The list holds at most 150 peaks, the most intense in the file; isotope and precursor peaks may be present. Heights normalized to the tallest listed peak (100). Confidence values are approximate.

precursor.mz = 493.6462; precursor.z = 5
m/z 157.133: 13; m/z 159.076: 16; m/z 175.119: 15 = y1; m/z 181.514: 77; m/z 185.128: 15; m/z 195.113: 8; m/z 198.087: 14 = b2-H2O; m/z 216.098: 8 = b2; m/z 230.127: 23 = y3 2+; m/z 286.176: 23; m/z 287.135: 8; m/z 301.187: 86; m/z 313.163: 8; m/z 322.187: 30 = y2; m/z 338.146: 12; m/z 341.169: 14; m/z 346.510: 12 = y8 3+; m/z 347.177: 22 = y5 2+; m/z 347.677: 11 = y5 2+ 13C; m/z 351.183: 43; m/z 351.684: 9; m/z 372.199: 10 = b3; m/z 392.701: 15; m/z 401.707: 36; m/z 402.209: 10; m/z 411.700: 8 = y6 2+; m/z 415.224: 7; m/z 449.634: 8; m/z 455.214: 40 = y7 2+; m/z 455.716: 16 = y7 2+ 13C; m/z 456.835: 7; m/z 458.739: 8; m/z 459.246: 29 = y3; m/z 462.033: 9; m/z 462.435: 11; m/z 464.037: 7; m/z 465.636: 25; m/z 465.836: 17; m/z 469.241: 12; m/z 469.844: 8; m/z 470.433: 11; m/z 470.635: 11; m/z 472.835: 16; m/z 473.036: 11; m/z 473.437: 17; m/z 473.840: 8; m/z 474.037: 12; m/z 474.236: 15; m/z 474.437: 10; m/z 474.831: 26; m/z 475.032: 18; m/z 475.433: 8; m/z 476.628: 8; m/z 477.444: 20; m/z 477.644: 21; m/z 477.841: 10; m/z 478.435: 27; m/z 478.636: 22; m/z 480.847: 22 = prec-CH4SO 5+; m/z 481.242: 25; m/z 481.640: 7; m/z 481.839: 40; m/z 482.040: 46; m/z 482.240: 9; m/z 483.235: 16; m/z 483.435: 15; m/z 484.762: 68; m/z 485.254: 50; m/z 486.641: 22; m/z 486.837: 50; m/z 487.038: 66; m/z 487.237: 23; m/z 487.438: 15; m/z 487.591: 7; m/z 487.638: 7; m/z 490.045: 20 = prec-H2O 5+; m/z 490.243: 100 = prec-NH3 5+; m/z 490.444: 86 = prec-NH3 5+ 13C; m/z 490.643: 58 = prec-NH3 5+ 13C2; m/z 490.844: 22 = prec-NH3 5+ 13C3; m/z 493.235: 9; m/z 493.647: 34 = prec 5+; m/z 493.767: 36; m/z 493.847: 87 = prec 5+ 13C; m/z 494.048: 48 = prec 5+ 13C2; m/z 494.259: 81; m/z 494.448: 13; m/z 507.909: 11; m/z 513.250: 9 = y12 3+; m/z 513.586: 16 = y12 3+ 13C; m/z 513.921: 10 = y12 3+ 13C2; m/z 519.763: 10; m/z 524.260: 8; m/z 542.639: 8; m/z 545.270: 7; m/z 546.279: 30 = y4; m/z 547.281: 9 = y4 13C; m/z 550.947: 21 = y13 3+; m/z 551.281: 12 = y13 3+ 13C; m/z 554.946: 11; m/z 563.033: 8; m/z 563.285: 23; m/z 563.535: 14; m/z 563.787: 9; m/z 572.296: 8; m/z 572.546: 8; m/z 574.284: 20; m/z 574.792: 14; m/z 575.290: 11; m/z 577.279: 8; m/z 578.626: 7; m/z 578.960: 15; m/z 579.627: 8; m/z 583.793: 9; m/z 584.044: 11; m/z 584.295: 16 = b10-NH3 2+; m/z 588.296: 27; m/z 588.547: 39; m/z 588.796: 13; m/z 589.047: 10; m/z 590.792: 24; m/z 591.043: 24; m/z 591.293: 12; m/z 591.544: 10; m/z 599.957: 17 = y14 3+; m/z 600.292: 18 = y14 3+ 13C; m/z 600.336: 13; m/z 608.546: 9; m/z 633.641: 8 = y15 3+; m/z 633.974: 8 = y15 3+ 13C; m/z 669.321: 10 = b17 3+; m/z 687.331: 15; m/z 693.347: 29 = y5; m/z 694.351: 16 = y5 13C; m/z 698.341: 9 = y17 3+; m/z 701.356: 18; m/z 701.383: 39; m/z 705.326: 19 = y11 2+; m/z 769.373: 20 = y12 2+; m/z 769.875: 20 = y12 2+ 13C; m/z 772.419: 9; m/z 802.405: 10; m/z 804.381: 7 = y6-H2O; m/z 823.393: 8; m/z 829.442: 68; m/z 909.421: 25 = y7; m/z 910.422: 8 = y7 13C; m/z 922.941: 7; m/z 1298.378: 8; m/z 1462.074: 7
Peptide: NTRPPTM(ox)IKEQDKSEFSHFR, 0.99
Modified residues: oxidation on M7; Calculated monoisotopic mass: 2463.1965 Da; Mass error: -0.8 ppm; Bonds covered: 15 of 19; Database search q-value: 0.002; Source protein: Uncharacterized protein (CHLRE_04g216203v5, A0A2K3DTN6); Location: 16-35; Protein's organism: Chlamydomonas reinhardtii; Precursor neutral mass: 2463.195 Da; Residues the ladder does not order: N1-T2, E10-D12

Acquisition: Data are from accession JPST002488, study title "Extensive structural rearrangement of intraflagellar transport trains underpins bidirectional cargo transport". The sample comes from Chlamydomonas reinhardtii. Sample details: strain: CC-4422 (dhc1b-3, mt+); genotype: dhc1b-3 temperature-sensitive dynein-2 heavy chain mutant; material: cilia; treatment: 34 °C for 10 hours, in situ DSSO cross-linking; medium: Tris-acetate-phosphate (TAP); extract: DSSO cross-linked peptides, size exclusion chromatography fraction; fraction: SEC A2. Digestion protease: trypsin. MS/MS acquired on Orbitrap Eclipse.